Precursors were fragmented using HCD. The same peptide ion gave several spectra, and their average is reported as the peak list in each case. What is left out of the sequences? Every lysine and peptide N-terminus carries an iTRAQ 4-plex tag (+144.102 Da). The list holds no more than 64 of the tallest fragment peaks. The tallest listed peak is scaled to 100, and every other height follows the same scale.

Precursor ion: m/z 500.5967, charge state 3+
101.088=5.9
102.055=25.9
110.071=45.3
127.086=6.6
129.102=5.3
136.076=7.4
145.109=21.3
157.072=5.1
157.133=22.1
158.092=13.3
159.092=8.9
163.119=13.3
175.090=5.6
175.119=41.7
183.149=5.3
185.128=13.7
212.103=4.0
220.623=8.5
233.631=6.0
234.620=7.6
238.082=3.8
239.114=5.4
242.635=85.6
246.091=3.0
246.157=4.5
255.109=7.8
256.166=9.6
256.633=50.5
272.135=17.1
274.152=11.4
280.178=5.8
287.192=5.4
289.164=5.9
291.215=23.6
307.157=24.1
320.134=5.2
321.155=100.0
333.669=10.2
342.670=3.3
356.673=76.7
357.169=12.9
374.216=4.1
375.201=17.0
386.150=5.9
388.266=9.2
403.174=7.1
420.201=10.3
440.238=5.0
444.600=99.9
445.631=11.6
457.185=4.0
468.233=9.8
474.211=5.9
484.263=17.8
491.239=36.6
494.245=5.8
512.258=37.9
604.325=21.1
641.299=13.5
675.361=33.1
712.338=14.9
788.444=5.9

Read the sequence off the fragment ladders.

Precursor: m/z 500.5967; charge: 3+; neutral mass: 1498.768 Da.

y series, read from the C-terminus, starting from water plus a proton (19.018):
y1 175.119: +156.101 = R
y2 289.164: +114.045 = N
y3 420.201: +131.037 = M
y4 491.239: +71.038 = A
y5 604.325: +113.086 = L/I
y6 675.361: +71.036 = A
y7 788.444: +113.083 = L/I
The last y ion falls 711.33 short of MH+, which corresponds to a gap that this step does not resolve

b series (read from the N-terminus; start 1.007, a proton):
b1 274.152: +273.145 = E with the terminal +144.10
b2 375.201: +101.049 = T
b3 512.258: +137.057 = H
b4 641.299: +129.041 = E
b5 712.338: +71.039 = A

We match the spectrum to ETHEAIAIAMNR, calculated mass 1498.768 Da. The ladders do not distinguish L from I.

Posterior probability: 0.99
Peak identities: imm(E) at 102.055 | imm(H) at 110.071 | intact tag at 145.109 | int AI-28 at 157.133 | y1-17 at 158.092 | y1 at 175.119 | int AI at 185.128 | int TH at 239.114 | int MN at 246.091 | a1 at 246.157 | int AIA at 256.166 | b3^2+ at 256.633 | y2-17 at 272.135 | b1 at 274.152 | y2 at 289.164 | b4^2+ at 321.155 | b5^2+ at 356.673 | b5^2+ isotope at 357.169 | b2 at 375.201 | y3-17 at 403.174 | y3 at 420.201 | y4-17 at 474.211 | a3 at 484.263 | y4 at 491.239 | b3-18 at 494.245 | b3 at 512.258 | y5 at 604.325 | b4 at 641.299 | y6 at 675.361 | b5 at 712.338 | y7 at 788.444